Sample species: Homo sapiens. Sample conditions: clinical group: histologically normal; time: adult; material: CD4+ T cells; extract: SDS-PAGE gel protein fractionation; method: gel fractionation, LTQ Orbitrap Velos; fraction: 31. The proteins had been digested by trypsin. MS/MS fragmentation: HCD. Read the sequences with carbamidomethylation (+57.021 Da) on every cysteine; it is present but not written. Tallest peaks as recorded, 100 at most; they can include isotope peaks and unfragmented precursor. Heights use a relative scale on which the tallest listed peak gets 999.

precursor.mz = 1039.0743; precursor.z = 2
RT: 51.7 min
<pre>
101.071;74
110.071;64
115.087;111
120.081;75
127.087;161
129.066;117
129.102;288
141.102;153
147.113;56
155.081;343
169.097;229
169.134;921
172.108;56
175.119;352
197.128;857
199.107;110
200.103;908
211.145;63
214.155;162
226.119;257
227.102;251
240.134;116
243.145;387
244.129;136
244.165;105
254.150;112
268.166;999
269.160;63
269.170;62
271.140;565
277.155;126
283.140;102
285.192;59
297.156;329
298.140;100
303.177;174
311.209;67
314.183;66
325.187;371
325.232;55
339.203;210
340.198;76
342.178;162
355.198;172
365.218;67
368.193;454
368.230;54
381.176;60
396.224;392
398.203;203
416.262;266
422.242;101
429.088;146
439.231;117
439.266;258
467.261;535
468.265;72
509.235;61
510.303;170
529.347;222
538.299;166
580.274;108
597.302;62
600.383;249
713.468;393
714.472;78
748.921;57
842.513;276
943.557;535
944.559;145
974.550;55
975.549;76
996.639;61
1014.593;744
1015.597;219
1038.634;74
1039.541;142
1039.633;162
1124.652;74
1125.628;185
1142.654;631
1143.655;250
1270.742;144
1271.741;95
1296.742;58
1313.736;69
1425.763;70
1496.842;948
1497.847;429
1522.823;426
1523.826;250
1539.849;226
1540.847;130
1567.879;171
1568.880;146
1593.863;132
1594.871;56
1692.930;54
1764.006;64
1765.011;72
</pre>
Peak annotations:
175.119	y1
303.177	y2
416.262	y3
529.347	y4
600.383	y5
713.468	y6
842.513	y7
943.557	y8
1014.593	y9
1142.654	y10
1539.849	y13
129.066	b2
200.103	b3
271.140	b4
368.193	b5
467.261	b6
538.299	b7
1124.652	y10-H2O
1125.628	y10-NH3
1425.763	y12-NH3
1522.823	y13-NH3
1593.863	y14-NH3
1692.930	y15-NH3
101.071	a2
172.108	a3
243.145	a4
340.198	a5
439.266	a6
510.303	a7
141.102	internal AP-CO
169.097	internal AP
169.134	internal PV-CO
197.128	internal PV
199.107	internal PE-CO
227.102	internal PE
240.134	internal AAP
268.166	internal APV
297.156	internal GAAP
298.140	internal APE
339.203	internal AAPV
365.218	internal PVAP
398.203	internal PEK[Carbamyl]
597.302	internal PEK[Carbamyl]QA
269.170	internal APV iso1
468.265	b6 iso1
714.472	y6 iso1
944.559	y8 iso1
1015.597	y9 iso1
1143.655	y10 iso1
1523.826	y13-NH3 iso1
1540.847	y13 iso1
1594.871	y14-NH3 iso1
Match: AGAAPVAPEK[Carbamyl]QATELALLQR
Confidence: 0.99
Theoretical neutral mass: 2076.1328 Da
Mass error: +0.6 ppm
Intensity explained: 68%
Bond coverage: 16 of 19
Protein: Rho guanine nucleotide exchange factor 2 (ARHGEF2, Q92974)
Organism: Homo sapiens